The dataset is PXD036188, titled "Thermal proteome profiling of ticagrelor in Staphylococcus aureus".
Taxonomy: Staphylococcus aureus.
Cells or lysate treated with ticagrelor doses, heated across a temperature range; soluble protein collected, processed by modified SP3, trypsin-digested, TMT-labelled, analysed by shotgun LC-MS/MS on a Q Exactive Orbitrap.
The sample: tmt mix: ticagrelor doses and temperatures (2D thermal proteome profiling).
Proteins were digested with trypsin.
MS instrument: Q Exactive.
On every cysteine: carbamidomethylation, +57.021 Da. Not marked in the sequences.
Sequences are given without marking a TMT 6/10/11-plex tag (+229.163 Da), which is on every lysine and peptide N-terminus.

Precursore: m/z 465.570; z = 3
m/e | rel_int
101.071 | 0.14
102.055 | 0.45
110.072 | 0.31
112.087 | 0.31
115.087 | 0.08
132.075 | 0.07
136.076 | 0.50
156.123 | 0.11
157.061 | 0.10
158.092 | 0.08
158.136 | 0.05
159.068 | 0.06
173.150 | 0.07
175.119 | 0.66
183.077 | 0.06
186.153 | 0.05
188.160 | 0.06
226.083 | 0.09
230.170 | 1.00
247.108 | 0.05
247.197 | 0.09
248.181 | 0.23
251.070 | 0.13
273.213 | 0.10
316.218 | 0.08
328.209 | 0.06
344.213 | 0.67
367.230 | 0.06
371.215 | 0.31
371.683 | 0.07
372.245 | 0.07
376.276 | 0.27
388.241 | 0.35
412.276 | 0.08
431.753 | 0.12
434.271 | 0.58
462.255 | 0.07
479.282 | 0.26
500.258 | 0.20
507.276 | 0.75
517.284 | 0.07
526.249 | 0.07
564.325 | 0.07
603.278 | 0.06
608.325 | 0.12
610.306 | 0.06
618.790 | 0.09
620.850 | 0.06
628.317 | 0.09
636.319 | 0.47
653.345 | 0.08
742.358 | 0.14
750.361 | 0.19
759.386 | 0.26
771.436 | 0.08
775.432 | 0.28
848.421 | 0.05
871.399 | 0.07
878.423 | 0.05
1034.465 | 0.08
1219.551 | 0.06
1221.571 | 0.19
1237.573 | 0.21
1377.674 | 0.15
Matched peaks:
  175.119 y(1) +R
  388.241 y(3) +GR
  517.284 y(4) +E
  759.386 y(6) +NQ
  526.249 y(8)++ +YE
  344.213 b(1) +N
  507.276 b(2) +Y
  636.319 b(3) +E
  750.361 b(4) +N
  878.423 b(5) +Q
  158.092 y(1)-NH3
  371.215 y(3)-NH3
  500.258 y(4)-NH3
  628.317 y(5)-NH3
  742.358 y(6)-NH3
  371.683 y(6)-NH3++
  871.399 y(7)-NH3
  1034.465 y(8)-NH3
  316.218 a(1)
  479.282 a(2)
  608.325 a(3)
  101.071 immonium Q
  102.055 immonium E
  112.087 immonium R-NH3
  136.076 immonium Y
  230.170 whole tag
Call: NYENQEGRR (very strong)
PTMs: only the fixed ones
Bonds covered: 7 of 8
Precursor neutral mass: 1393.688 Da
Order taken from the database: G7-R8